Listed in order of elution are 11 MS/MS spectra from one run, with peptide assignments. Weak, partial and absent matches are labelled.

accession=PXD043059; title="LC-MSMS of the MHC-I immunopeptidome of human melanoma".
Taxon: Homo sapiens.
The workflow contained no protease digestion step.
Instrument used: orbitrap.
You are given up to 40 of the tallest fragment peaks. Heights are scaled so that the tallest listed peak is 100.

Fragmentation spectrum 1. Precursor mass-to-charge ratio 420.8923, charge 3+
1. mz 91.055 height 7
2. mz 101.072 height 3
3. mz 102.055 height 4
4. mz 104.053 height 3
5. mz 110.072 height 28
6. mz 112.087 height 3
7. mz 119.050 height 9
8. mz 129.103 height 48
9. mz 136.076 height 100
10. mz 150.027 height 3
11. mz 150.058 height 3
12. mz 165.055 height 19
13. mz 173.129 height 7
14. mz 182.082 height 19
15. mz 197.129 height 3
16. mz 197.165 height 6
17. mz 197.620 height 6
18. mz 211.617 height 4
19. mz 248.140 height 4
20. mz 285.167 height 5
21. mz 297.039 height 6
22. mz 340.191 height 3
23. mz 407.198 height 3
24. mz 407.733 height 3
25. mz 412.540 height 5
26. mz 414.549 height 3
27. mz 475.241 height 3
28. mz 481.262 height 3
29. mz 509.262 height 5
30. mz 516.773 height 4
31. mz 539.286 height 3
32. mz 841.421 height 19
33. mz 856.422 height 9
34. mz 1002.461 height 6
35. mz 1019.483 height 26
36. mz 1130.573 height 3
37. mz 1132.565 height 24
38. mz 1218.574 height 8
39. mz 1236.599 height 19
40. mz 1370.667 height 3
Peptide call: no reliable match

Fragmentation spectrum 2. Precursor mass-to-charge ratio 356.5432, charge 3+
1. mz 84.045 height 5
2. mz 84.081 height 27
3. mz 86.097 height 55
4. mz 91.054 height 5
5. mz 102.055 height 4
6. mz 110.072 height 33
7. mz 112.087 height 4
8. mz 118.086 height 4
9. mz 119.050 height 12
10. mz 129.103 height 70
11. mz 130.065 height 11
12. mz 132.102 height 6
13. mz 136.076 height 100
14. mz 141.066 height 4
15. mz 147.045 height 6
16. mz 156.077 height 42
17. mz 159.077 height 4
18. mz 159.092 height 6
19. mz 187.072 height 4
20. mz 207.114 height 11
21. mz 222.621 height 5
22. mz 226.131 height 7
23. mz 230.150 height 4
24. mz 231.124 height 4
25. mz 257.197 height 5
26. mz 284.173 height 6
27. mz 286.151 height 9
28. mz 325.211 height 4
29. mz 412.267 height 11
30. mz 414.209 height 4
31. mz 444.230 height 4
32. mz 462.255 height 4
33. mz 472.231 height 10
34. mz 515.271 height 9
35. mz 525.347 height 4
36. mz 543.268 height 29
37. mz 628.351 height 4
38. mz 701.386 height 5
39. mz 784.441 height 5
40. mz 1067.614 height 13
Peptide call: REWAIKKH [0.98]
Elemental formula: C49H78N16O11
Bond coverage: 6 of 7
Protein: Large ribosomal subunit protein uL18m (MRPL18, Q9H0U6)
Protein positions: 108-115
Species: Homo sapiens
Residues whose order the peaks leave open: R1-E2
Ions assigned:
1. mz 84.045 height 5 label imm(E-H2O)
2. mz 84.081 height 27 label imm(K-NH3)
3. mz 86.097 height 55 label imm(L/I)
4. mz 91.054 height 5 label ?
5. mz 102.055 height 4 label imm(E)
6. mz 110.072 height 33 label imm(H)
7. mz 112.087 height 4 label imm(R-NH3)
8. mz 118.086 height 4 label ?
9. mz 119.050 height 12 label ?
10. mz 129.103 height 70 label ?
11. mz 130.065 height 11 label ?
12. mz 132.102 height 6 label ?
13. mz 136.076 height 100 label ?
14. mz 141.066 height 4 label ?
15. mz 147.045 height 6 label ?
16. mz 156.077 height 42 label y1
17. mz 159.077 height 4 label ?
18. mz 159.092 height 6 label imm(W)
19. mz 187.072 height 4 label ?
20. mz 207.114 height 11 label ?
21. mz 222.621 height 5 label ?
22. mz 226.131 height 7 label ?
23. mz 230.150 height 4 label ?
24. mz 231.124 height 4 label ?
25. mz 257.197 height 5 label ?
26. mz 284.173 height 6 label y2
27. mz 286.151 height 9 label b2
28. mz 325.211 height 4 label ?
29. mz 412.267 height 11 label y3
30. mz 414.209 height 4 label ?
31. mz 444.230 height 4 label a3
32. mz 462.255 height 4 label ?
33. mz 472.231 height 10 label b3
34. mz 515.271 height 9 label a4
35. mz 525.347 height 4 label y4
36. mz 543.268 height 29 label b4
37. mz 628.351 height 4 label ?
38. mz 701.386 height 5 label ?
39. mz 784.441 height 5 label b6
40. mz 1067.614 height 13 label prec

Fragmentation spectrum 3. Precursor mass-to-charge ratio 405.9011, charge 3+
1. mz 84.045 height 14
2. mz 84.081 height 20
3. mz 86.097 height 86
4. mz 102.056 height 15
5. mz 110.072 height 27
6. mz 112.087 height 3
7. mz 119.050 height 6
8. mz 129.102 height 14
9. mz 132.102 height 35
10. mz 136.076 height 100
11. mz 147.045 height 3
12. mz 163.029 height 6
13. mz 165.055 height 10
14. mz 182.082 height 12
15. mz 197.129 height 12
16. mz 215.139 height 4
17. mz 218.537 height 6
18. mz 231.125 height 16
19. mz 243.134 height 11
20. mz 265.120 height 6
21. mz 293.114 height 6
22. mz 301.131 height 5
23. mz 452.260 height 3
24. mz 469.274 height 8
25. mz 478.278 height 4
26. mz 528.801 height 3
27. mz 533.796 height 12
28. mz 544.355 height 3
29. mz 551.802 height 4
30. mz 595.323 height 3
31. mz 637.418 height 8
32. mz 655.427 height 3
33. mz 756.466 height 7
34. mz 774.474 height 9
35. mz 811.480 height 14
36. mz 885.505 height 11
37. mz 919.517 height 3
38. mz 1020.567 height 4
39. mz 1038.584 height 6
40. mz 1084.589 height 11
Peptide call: ELRKKHYEL [0.80]; alternatively other [0.20]
Ions assigned:
1. mz 84.045 height 14 label imm(E-H2O)
2. mz 84.081 height 20 label imm(K-NH3)
3. mz 86.097 height 86 label imm(L/I)
4. mz 102.056 height 15 label a1
5. mz 110.072 height 27 label imm(H)
6. mz 112.087 height 3 label imm(R-NH3)
7. mz 119.050 height 6 label ?
8. mz 129.102 height 14 label ?
9. mz 132.102 height 35 label y1
10. mz 136.076 height 100 label imm(Y)
11. mz 147.045 height 3 label ?
12. mz 163.029 height 6 label ?
13. mz 165.055 height 10 label ?
14. mz 182.082 height 12 label ?
15. mz 197.129 height 12 label ?
16. mz 215.139 height 4 label a2
17. mz 218.537 height 6 label ?
18. mz 231.125 height 16 label ?
19. mz 243.134 height 11 label b2
20. mz 265.120 height 6 label YE-CO internal
21. mz 293.114 height 6 label YE internal
22. mz 301.131 height 5 label HY internal
23. mz 452.260 height 3 label ?
24. mz 469.274 height 8 label b7-H2O²⁺
25. mz 478.278 height 4 label b7²⁺
26. mz 528.801 height 3 label ?
27. mz 533.796 height 12 label b8-H2O²⁺
28. mz 544.355 height 3 label ?
29. mz 551.802 height 4 label ?
30. mz 595.323 height 3 label ?
31. mz 637.418 height 8 label b5-H2O
32. mz 655.427 height 3 label b5
33. mz 756.466 height 7 label ?
34. mz 774.474 height 9 label b6-H2O
35. mz 811.480 height 14 label ?
36. mz 885.505 height 11 label ?
37. mz 919.517 height 3 label ?
38. mz 1020.567 height 4 label ?
39. mz 1038.584 height 6 label ?
40. mz 1084.589 height 11 label b8

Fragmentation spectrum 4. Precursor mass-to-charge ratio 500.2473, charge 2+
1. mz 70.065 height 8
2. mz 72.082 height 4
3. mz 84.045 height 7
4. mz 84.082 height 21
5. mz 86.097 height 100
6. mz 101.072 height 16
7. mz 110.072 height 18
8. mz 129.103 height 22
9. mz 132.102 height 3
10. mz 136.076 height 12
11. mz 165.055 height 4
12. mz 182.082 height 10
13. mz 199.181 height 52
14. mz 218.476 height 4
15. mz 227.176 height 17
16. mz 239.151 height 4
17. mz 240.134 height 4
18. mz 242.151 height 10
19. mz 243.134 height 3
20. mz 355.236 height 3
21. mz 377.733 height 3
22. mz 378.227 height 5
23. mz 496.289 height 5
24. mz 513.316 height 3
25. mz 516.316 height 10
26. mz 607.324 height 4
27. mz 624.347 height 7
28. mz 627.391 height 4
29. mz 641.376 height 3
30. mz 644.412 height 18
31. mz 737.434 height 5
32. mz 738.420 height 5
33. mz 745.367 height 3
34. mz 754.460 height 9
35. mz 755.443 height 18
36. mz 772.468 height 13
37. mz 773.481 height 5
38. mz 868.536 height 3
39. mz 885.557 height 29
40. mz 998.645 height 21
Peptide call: none found

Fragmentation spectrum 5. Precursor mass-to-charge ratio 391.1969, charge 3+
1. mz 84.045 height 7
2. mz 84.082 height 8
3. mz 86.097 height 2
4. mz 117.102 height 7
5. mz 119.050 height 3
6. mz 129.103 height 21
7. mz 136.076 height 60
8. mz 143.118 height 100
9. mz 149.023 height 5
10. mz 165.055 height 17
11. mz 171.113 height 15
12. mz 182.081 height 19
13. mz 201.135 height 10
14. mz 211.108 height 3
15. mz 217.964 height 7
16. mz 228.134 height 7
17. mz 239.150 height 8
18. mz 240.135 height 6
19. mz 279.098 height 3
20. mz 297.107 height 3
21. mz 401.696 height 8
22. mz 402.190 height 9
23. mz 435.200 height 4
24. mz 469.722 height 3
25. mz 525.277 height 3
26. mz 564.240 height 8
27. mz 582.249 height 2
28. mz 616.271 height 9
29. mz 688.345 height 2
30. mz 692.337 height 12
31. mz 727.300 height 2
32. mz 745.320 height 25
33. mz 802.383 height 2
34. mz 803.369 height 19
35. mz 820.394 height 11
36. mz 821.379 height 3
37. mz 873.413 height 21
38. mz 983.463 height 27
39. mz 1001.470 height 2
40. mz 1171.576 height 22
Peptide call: unidentified

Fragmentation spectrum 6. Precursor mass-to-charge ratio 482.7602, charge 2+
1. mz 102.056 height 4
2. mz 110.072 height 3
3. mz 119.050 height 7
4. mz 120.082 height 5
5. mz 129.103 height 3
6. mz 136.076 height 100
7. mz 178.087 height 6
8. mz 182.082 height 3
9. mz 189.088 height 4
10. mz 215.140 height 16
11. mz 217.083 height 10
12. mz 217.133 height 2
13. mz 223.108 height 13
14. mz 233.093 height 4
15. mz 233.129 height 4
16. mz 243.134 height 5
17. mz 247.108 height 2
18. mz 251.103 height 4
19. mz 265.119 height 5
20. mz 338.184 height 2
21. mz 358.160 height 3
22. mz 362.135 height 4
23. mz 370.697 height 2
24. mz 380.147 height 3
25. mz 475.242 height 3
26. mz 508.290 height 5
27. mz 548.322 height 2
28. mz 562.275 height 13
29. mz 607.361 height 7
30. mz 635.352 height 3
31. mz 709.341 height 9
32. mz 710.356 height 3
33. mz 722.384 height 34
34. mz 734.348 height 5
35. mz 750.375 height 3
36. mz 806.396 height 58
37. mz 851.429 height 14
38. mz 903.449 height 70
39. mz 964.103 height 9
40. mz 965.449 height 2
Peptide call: LEDVVRAY [0.90]
Elemental formula: C43H69N11O14
Bond coverage: 5 of 7
Protein: Eukaryotic translation initiation factor 3 subunit A (EIF3A, Q14152)
Protein positions: 86-93
Species: Homo sapiens
Residues whose order the peaks leave open: V5-A7
Ions assigned:
1. mz 102.056 height 4 label imm(E)
2. mz 110.072 height 3 label ?
3. mz 119.050 height 7 label ?
4. mz 120.082 height 5 label ?
5. mz 129.103 height 3 label ?
6. mz 136.076 height 100 label imm(Y)
7. mz 178.087 height 6 label ?
8. mz 182.082 height 3 label y1
9. mz 189.088 height 4 label ?
10. mz 215.140 height 16 label a2
11. mz 217.083 height 10 label ?
12. mz 217.133 height 2 label ?
13. mz 223.108 height 13 label ?
14. mz 233.093 height 4 label ?
15. mz 233.129 height 4 label ?
16. mz 243.134 height 5 label b2
17. mz 247.108 height 2 label ?
18. mz 251.103 height 4 label ?
19. mz 265.119 height 5 label ?
20. mz 338.184 height 2 label ?
21. mz 358.160 height 3 label b3
22. mz 362.135 height 4 label ?
23. mz 370.697 height 2 label ?
24. mz 380.147 height 3 label ?
25. mz 475.242 height 3 label ?
26. mz 508.290 height 5 label y4
27. mz 548.322 height 2 label ?
28. mz 562.275 height 13 label ?
29. mz 607.361 height 7 label y5
30. mz 635.352 height 3 label ?
31. mz 709.341 height 9 label ?
32. mz 710.356 height 3 label ?
33. mz 722.384 height 34 label y6
34. mz 734.348 height 5 label ?
35. mz 750.375 height 3 label ?
36. mz 806.396 height 58 label ?
37. mz 851.429 height 14 label y7
38. mz 903.449 height 70 label ?
39. mz 964.103 height 9 label ?
40. mz 965.449 height 2 label ?
Further peaks fit a co-eluting peptide: YSEYPPFSHRY, charge 3, m/z 482.56; its peaks: 251.103 (b2), 338.184 (y2), 380.147 (b3), 475.242 (y3), 562.275 (y4), 709.341 (y5), 806.396 (y6), 903.449 (y7)

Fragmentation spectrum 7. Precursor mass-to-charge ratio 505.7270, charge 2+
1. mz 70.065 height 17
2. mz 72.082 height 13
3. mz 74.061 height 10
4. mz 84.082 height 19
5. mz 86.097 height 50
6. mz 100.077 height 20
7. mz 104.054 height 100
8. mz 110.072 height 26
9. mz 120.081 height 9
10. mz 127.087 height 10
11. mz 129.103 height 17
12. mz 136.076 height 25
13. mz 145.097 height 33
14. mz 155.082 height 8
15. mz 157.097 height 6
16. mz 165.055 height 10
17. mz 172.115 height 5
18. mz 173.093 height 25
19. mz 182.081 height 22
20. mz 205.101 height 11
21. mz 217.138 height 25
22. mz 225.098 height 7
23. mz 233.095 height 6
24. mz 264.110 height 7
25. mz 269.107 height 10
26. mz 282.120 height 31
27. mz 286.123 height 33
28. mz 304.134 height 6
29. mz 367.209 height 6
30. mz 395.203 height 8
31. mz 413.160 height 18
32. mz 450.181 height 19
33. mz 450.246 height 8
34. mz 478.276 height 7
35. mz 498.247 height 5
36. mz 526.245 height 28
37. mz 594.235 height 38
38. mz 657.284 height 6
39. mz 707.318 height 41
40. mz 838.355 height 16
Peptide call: ATMLGSHMY [0.99]
Elemental formula: C43H67N11O13S2
Bond coverage: 6 of 8
Protein: Kelch domain-containing protein 3 (KLHDC3, Q9BQ90)
Protein positions: 185-193
Species: Homo sapiens
Residues whose order the peaks leave open: A1-T2, H7-M8
Ions assigned:
1. mz 70.065 height 17 label ?
2. mz 72.082 height 13 label ?
3. mz 74.061 height 10 label imm(T)
4. mz 84.082 height 19 label ?
5. mz 86.097 height 50 label imm(L/I)
6. mz 100.077 height 20 label ?
7. mz 104.054 height 100 label imm(M)
8. mz 110.072 height 26 label imm(H)
9. mz 120.081 height 9 label ?
10. mz 127.087 height 10 label ?
11. mz 129.103 height 17 label ?
12. mz 136.076 height 25 label imm(Y)
13. mz 145.097 height 33 label a2
14. mz 155.082 height 8 label b2-H2O
15. mz 157.097 height 6 label ?
16. mz 165.055 height 10 label ?
17. mz 172.115 height 5 label ?
18. mz 173.093 height 25 label b2
19. mz 182.081 height 22 label y1
20. mz 205.101 height 11 label TM-CO internal
21. mz 217.138 height 25 label ?
22. mz 225.098 height 7 label SH internal
23. mz 233.095 height 6 label TM internal
24. mz 264.110 height 7 label GSH-H2O internal
25. mz 269.107 height 10 label y4²⁺
26. mz 282.120 height 31 label GSH internal
27. mz 286.123 height 33 label b3-H2O
28. mz 304.134 height 6 label b3
29. mz 367.209 height 6 label ?
30. mz 395.203 height 8 label LGSH internal
31. mz 413.160 height 18 label GSHM internal
32. mz 450.181 height 19 label y3
33. mz 450.246 height 8 label ?
34. mz 478.276 height 7 label ?
35. mz 498.247 height 5 label ?
36. mz 526.245 height 28 label ?
37. mz 594.235 height 38 label y5
38. mz 657.284 height 6 label ?
39. mz 707.318 height 41 label y6
40. mz 838.355 height 16 label y7

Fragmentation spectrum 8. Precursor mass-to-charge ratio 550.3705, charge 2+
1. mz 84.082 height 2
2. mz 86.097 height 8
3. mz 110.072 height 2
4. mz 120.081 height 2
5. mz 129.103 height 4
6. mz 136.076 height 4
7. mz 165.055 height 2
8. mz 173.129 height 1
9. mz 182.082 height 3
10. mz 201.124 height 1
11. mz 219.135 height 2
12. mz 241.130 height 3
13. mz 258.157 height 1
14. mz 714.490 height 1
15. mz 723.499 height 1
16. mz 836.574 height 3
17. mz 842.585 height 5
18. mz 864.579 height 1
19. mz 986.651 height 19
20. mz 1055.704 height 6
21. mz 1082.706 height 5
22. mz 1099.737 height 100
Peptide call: TRKIRLLSL [0.90]
Elemental formula: C49H94N16O12
Bond coverage: 3 of 8
Protein: Ubiquitin carboxyl-terminal hydrolase 48 (USP48, Q86UV5)
Protein positions: 280-288
Species: Homo sapiens
Residues whose order the peaks leave open: T1-R2, I4-L7, S8-L9
Ions assigned:
1. mz 84.082 height 2 label imm(K-NH3)
2. mz 86.097 height 8 label imm(L/I)
3. mz 110.072 height 2 label ?
4. mz 120.081 height 2 label ?
5. mz 129.103 height 4 label ?
6. mz 136.076 height 4 label ?
7. mz 165.055 height 2 label ?
8. mz 173.129 height 1 label ?
9. mz 182.082 height 3 label ?
10. mz 201.124 height 1 label y2-H2O
11. mz 219.135 height 2 label y2
12. mz 241.130 height 3 label b2-NH3
13. mz 258.157 height 1 label b2
14. mz 714.490 height 1 label y6
15. mz 723.499 height 1 label ?
16. mz 836.574 height 3 label ?
17. mz 842.585 height 5 label y7
18. mz 864.579 height 1 label b7-NH3
19. mz 986.651 height 19 label ?
20. mz 1055.704 height 6 label ?
21. mz 1082.706 height 5 label ?
22. mz 1099.737 height 100 label prec

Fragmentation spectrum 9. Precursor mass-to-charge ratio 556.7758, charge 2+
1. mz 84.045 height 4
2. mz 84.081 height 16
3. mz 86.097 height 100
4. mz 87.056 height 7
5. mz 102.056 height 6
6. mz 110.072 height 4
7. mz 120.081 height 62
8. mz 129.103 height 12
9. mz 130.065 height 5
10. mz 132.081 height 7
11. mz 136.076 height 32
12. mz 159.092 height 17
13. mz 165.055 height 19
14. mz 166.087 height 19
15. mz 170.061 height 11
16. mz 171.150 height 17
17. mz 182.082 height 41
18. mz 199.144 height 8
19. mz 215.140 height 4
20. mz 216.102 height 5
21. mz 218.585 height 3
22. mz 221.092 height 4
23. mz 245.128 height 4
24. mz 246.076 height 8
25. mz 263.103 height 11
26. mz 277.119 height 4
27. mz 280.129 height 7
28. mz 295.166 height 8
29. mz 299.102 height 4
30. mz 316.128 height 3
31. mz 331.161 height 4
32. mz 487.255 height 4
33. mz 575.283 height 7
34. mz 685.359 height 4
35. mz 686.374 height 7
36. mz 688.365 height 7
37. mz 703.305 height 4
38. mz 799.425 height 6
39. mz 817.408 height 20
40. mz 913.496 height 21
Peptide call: WEKEFINF [0.50]; alternatively other [0.50]
Ions assigned:
1. mz 84.045 height 4 label imm(E-H2O)
2. mz 84.081 height 16 label imm(K-NH3)
3. mz 86.097 height 100 label imm(L/I)
4. mz 87.056 height 7 label imm(N)
5. mz 102.056 height 6 label imm(E)
6. mz 110.072 height 4 label ?
7. mz 120.081 height 62 label imm(F)
8. mz 129.103 height 12 label ?
9. mz 130.065 height 5 label ?
10. mz 132.081 height 7 label ?
11. mz 136.076 height 32 label ?
12. mz 159.092 height 17 label imm(W)
13. mz 165.055 height 19 label ?
14. mz 166.087 height 19 label y1
15. mz 170.061 height 11 label ?
16. mz 171.150 height 17 label ?
17. mz 182.082 height 41 label ?
18. mz 199.144 height 8 label ?
19. mz 215.140 height 4 label ?
20. mz 216.102 height 5 label ?
21. mz 218.585 height 3 label ?
22. mz 221.092 height 4 label ?
23. mz 245.128 height 4 label ?
24. mz 246.076 height 8 label ?
25. mz 263.103 height 11 label y2-NH3
26. mz 277.119 height 4 label EF internal
27. mz 280.129 height 7 label y2
28. mz 295.166 height 8 label ?
29. mz 299.102 height 4 label ?
30. mz 316.128 height 3 label b2
31. mz 331.161 height 4 label ?
32. mz 487.255 height 4 label ?
33. mz 575.283 height 7 label ?
34. mz 685.359 height 4 label ?
35. mz 686.374 height 7 label ?
36. mz 688.365 height 7 label ?
37. mz 703.305 height 4 label b5-NH3
38. mz 799.425 height 6 label ?
39. mz 817.408 height 20 label ?
40. mz 913.496 height 21 label ?

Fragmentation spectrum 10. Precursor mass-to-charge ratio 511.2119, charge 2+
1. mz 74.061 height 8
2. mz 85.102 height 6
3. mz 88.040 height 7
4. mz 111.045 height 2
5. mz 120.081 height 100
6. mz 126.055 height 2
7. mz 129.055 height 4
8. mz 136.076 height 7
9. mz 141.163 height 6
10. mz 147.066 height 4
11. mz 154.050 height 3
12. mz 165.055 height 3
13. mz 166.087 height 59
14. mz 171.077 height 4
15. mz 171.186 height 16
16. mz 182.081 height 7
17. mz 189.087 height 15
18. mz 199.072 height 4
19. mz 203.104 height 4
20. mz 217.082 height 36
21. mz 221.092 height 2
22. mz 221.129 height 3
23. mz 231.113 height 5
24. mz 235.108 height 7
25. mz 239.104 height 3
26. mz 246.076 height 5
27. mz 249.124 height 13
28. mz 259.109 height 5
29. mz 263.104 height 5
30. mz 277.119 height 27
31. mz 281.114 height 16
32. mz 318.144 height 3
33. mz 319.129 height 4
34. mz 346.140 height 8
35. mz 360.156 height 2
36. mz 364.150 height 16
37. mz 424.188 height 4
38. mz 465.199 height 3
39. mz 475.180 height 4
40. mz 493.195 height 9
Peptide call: SEFEFTDF [0.90]
Elemental formula: C48H60N8O17
Bond coverage: 5 of 7
Protein: Regulator of nonsense transcripts 1 (UPF1, Q92900)
Protein positions: 31-38
Species: Homo sapiens
Residues whose order the peaks leave open: S1-E2, F5-T6
Ions assigned:
1. mz 74.061 height 8 label imm(T)
2. mz 85.102 height 6 label ?
3. mz 88.040 height 7 label imm(D)
4. mz 111.045 height 2 label ?
5. mz 120.081 height 100 label imm(F)
6. mz 126.055 height 2 label ?
7. mz 129.055 height 4 label ?
8. mz 136.076 height 7 label ?
9. mz 141.163 height 6 label ?
10. mz 147.066 height 4 label ?
11. mz 154.050 height 3 label ?
12. mz 165.055 height 3 label ?
13. mz 166.087 height 59 label y1
14. mz 171.077 height 4 label ?
15. mz 171.186 height 16 label ?
16. mz 182.081 height 7 label ?
17. mz 189.087 height 15 label a2
18. mz 199.072 height 4 label b2-H2O
19. mz 203.104 height 4 label ?
20. mz 217.082 height 36 label b2
21. mz 221.092 height 2 label ?
22. mz 221.129 height 3 label FT-CO internal
23. mz 231.113 height 5 label FT-H2O internal
24. mz 235.108 height 7 label ?
25. mz 239.104 height 3 label ?
26. mz 246.076 height 5 label ?
27. mz 249.124 height 13 label FT internal
28. mz 259.109 height 5 label EF-H2O internal
29. mz 263.104 height 5 label y2-H2O
30. mz 277.119 height 27 label EF internal
31. mz 281.114 height 16 label y2
32. mz 318.144 height 3 label ?
33. mz 319.129 height 4 label ?
34. mz 346.140 height 8 label b3-H2O
35. mz 360.156 height 2 label ?
36. mz 364.150 height 16 label b3
37. mz 424.188 height 4 label FEF internal
38. mz 465.199 height 3 label a4
39. mz 475.180 height 4 label b4-H2O
40. mz 493.195 height 9 label b4

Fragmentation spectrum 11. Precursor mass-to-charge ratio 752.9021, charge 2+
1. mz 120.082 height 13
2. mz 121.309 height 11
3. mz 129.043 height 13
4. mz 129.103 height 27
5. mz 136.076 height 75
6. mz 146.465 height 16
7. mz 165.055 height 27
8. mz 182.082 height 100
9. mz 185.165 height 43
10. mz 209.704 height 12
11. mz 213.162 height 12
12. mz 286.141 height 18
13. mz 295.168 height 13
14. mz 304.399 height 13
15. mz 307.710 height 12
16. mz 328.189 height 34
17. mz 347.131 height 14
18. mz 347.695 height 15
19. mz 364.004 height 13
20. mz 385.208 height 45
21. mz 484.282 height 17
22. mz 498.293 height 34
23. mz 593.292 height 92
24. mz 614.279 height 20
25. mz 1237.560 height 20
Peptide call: LVDLGVLSDPGSGLY [0.90]
Elemental formula: C68H109N15O23
Bond coverage: 6 of 14
Protein: Dexamethasone-induced protein (DEXI, O95424)
Protein positions: 67-81
Species: Homo sapiens
Residues whose order the peaks leave open: L1-V2, L4-G5, V6-D9, P10-G13
Ions assigned:
1. mz 120.082 height 13 label ?
2. mz 121.309 height 11 label ?
3. mz 129.043 height 13 label ?
4. mz 129.103 height 27 label ?
5. mz 136.076 height 75 label imm(Y)
6. mz 146.465 height 16 label ?
7. mz 165.055 height 27 label ?
8. mz 182.082 height 100 label y1
9. mz 185.165 height 43 label a2
10. mz 209.704 height 12 label ?
11. mz 213.162 height 12 label b2
12. mz 286.141 height 18 label DLG internal
13. mz 295.168 height 13 label y2
14. mz 304.399 height 13 label ?
15. mz 307.710 height 12 label ?
16. mz 328.189 height 34 label b3
17. mz 347.131 height 14 label ?
18. mz 347.695 height 15 label ?
19. mz 364.004 height 13 label ?
20. mz 385.208 height 45 label VDLG internal
21. mz 484.282 height 17 label ?
22. mz 498.293 height 34 label b5
23. mz 593.292 height 92 label y6
24. mz 614.279 height 20 label ?
25. mz 1237.560 height 20 label ?